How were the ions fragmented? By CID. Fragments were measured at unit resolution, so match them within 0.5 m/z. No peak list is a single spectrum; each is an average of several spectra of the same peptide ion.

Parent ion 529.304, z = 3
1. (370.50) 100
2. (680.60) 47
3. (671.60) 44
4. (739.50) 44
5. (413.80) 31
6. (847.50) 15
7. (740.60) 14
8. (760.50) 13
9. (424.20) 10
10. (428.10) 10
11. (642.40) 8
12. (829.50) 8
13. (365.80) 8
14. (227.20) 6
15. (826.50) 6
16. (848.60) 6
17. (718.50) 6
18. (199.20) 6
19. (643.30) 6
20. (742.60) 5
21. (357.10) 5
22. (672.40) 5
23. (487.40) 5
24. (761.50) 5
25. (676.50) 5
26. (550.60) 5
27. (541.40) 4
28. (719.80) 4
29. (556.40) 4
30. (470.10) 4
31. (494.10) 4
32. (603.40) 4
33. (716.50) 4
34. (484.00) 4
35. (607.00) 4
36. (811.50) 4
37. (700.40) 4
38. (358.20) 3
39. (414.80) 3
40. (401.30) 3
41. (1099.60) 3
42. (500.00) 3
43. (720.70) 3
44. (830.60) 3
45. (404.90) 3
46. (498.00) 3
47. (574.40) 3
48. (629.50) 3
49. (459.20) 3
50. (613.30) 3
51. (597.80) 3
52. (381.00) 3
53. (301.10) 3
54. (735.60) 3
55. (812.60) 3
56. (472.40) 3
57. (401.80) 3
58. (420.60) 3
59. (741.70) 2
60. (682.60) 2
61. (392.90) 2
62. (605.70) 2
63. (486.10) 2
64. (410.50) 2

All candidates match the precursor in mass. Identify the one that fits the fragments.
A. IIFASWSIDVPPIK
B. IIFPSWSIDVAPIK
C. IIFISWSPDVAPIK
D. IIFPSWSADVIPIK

C, which is IIFISWSPDVAPIK. b and y ion matches: 5 for A, 6 for B, 16 for C and 5 for D.

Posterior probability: 99%
Ions assigned: 199.20 a2, 227.20 b2, 370.50 y7^2+, 413.80 y8^2+, 424.20 b7^2+, 487.40 b4, 556.40 b5-H2O, 574.40 b5, 642.40 y6, 671.60 y12-H2O^2+, 680.60 y12^2+, 739.50 y7, 740.60 y7 isotope, 760.50 b6, 761.50 b6 isotope, 826.50 y8, 829.50 b7-H2O, 830.60 b7-H2O isotope, 847.50 b7, 848.60 b7 isotope, 1099.60 y10